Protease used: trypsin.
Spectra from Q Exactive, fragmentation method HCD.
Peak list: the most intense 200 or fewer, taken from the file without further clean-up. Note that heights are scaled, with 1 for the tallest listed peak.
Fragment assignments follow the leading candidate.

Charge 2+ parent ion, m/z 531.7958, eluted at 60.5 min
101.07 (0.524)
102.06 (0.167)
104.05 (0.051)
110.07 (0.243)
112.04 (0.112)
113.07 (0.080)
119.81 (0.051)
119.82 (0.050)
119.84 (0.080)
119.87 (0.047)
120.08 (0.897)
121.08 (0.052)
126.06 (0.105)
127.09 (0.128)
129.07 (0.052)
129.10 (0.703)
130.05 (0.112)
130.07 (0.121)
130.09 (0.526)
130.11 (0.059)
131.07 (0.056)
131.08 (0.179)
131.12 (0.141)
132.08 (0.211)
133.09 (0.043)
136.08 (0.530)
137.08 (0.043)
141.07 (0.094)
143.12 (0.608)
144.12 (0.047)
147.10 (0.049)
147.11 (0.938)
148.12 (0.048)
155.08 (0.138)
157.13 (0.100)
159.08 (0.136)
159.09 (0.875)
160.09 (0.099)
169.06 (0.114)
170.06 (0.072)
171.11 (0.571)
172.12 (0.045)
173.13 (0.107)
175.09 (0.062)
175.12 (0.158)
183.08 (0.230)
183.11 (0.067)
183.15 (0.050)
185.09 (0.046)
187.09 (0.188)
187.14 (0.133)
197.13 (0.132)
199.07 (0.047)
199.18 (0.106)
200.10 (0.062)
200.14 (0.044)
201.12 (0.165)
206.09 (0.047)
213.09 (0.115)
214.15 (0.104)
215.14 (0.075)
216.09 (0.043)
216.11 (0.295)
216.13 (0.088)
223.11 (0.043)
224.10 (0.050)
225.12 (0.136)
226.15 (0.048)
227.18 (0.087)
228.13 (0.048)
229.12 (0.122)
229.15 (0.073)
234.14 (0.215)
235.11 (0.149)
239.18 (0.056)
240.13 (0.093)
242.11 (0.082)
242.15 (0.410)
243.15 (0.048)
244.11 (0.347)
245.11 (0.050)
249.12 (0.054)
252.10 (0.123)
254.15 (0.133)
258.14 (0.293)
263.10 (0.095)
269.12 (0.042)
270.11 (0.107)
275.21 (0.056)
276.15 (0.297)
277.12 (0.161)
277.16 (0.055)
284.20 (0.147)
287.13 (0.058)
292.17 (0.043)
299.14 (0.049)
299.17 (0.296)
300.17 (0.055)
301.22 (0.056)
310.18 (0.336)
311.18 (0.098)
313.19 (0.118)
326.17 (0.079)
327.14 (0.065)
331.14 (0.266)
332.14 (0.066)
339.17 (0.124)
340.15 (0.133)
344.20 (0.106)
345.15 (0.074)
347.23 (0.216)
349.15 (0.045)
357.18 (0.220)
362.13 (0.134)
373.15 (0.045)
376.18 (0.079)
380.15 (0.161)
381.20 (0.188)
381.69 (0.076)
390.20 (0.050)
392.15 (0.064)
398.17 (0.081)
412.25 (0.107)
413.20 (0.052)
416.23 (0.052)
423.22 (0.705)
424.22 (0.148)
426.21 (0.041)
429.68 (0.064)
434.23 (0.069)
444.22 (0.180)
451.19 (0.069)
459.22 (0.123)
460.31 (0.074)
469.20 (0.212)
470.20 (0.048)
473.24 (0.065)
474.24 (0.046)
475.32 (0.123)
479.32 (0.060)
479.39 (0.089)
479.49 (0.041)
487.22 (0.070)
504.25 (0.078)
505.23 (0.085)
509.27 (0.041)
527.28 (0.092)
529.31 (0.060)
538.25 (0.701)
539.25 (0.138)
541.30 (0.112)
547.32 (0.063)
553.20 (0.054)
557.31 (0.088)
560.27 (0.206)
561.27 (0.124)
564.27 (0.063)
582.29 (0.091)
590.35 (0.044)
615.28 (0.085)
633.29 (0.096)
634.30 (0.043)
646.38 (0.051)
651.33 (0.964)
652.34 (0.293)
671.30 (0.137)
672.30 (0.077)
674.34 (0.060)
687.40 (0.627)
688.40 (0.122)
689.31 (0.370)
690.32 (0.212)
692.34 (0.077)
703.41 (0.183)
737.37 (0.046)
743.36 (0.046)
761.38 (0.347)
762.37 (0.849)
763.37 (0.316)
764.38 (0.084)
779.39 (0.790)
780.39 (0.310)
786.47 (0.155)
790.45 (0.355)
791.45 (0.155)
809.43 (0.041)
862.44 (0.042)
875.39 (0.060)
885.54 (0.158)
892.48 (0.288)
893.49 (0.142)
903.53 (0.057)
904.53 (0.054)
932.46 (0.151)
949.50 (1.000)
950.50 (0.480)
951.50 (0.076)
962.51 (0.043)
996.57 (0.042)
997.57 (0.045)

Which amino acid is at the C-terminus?
K (lysine).

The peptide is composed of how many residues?
Peptide length = 9 residues.

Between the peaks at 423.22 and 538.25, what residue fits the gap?
The interval measures 115.03 and matches aspartate (D), residue mass 115.03.

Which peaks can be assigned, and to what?
imm(Q) 101.07, imm(E) 102.06, imm(F) 120.08, imm(F) M+1 121.08, y1-H2O 129.10, y1-NH3 130.09, a2 143.12, a2 M+1 144.12, y1 147.11, y1 M+1 148.12, b2 171.11, b2 M+1 172.12, internal LD-CO 201.12, internal IQ-CO 214.15, internal LD 229.12, internal DF-CO 235.11, internal IQ 242.15, internal IQ M+1 243.15, internal FE-CO 249.12, y2-H2O 258.14, internal DF 263.10, y2 276.15, internal FE 277.12, y2 M+1 277.16, b3 284.20, internal GIQ 299.17, internal GIQ M+1 300.17, y5^2 326.17, internal QLD 357.18, internal LDF 376.18, y6-H2O^2 381.20, y6-H2O^2 M+1 381.69, y6^2 390.20, internal DFE 392.15, b4 412.25, y3 423.22, y3 M+1 424.22, internal QLDF 504.25, internal LDFE 505.23, y4 538.25, y4 M+1 539.25, y5 651.33, y5 M+1 652.34, y6-H2O 761.38, y6-NH3 762.37, y6-NH3 M+1 763.37, y6 779.39, y6 M+1 780.39, y7 892.48, y7 M+1 893.49, y8 949.50, y8 M+1 950.50, y8 M+2 951.50

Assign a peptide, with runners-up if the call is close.
LGIQLDFEK, 99%

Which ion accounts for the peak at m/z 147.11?
m/z 147.11 is due to y1, that is, the last residue (K), charge 1+.

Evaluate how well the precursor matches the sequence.
Using the theoretical m/z of 531.7951, one obtains an error of +1.3 ppm.

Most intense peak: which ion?
The identity of the m/z 949.50 peak is y8: the last 8 residues (GIQLDFEK), charge 1+.